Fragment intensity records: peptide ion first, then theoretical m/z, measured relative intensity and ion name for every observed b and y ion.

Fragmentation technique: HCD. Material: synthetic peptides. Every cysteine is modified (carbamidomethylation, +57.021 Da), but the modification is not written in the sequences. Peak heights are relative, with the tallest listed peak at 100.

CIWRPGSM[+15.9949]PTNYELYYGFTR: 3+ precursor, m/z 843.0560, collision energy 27
175.119	38	y1
274.122	28	b2
480.257	63	y4
502.726	38	b8 2+
616.302	69	b4
643.320	92	y5
740.329	24	b12 2+
762.362	42	y12 2+
804.850	34	b13 2+
806.383	96	y6
857.409	16	b7
861.392	33	b14 2+
919.467	95	y7
956.433	23	y16 2+
1004.444	100	b8
1034.483	14	y17 2+
1048.510	58	y8
1127.523	60	y18 2+
1211.573	40	y9
1325.616	49	y10
1523.717	23	y12

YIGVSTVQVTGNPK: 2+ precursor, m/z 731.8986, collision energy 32
147.113	64	y1
244.166	52	y2
277.155	73	b2
334.176	67	b3
516.278	38	y5
743.405	37	y7
842.473	32	y8
943.521	42	y9
1030.553	100	y10
1186.643	90	y12

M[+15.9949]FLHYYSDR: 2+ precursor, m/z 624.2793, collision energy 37
175.119	53	y1
290.146	3	y2
295.111	20	b2
377.178	13	y3
408.195	21	b3
420.685	48	y6 2+
477.227	6	y7 2+
540.241	46	y4
545.254	4	b4
550.762	4	y8 2+
703.305	100	y5
840.363	75	y6
953.448	34	y7
1100.516	5	y8